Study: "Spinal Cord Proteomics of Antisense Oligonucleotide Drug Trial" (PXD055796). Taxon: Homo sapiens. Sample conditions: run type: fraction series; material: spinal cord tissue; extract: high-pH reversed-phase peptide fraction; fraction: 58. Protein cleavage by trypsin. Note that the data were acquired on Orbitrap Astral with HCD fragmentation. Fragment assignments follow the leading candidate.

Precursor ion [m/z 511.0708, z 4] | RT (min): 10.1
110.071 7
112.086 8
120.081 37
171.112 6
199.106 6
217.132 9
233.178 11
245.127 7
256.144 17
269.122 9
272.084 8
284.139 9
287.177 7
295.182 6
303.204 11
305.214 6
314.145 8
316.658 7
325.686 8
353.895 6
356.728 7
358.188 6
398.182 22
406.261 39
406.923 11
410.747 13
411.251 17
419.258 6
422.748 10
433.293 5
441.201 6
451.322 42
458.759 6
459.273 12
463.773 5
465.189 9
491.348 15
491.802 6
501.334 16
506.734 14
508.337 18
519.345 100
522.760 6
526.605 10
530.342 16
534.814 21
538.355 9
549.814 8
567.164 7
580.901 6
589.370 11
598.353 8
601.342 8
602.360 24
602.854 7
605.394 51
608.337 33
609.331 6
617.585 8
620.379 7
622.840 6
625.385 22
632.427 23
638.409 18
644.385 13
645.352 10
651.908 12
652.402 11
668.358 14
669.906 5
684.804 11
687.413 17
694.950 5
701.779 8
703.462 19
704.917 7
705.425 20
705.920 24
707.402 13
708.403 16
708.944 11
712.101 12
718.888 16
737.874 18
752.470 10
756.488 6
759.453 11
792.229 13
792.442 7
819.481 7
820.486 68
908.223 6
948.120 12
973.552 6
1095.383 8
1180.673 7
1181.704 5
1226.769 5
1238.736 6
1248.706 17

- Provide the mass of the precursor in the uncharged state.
  First m/z − 1.00728, then × 4: 2040.254 Da.

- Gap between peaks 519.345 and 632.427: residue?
  They sit 113.082 apart, and that matches leucine or isoleucine (L/I) (residue mass 113.084).

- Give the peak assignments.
  * 451.32 = y(1)
* 538.36 = y(2)
* 625.39 = y(3)
* 491.80 = y(6)^2
* 620.38 = y(8)^2
* 669.91 = y(9)^2
* 705.43 = y(10)^2
* 406.26 = b(1)
* 519.35 = b(2)
* 632.43 = b(3)
* 703.46 = b(4)
* 530.34 = b(7)^2
* 652.40 = b(9)^2
* 708.94 = b(10)^2
* 752.47 = b(11)^2
* 501.33 = b(2)-H2O
* 491.35 = a(2)
* 112.09 = immonium R-NH3
* 120.08 = immonium F
* 305.21 = intact tag
* 705.92 = y(10)^2 M+1

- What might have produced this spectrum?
  - (+304.21)-TILAVTRPFISSK(+304.21) | 0.85
- (+304.21)-TLLAVTRPFISSK(+304.21) | 0.10

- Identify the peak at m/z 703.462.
  That peak, m/z 703.462, is b(4): the first 4 residues (TILA), charge 1+.

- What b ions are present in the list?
  b1, b2, b3, b4, b7, b9, b10 and b11.